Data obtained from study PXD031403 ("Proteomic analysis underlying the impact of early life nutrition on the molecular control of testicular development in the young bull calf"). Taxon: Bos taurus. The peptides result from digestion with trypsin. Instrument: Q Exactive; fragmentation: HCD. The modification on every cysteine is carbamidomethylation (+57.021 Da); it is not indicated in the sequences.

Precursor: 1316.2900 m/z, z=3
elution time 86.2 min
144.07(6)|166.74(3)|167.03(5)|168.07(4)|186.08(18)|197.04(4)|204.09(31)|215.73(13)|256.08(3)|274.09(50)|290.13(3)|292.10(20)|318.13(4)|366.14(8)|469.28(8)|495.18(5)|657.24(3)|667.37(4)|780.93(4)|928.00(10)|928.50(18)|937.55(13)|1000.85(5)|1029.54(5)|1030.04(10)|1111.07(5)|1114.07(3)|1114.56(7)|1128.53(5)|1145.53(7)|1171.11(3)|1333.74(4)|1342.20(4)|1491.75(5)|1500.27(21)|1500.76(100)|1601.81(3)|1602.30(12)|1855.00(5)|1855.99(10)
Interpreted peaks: no ion series assigned
What it could be: no confident match
Neutral mass: 3945.848 Da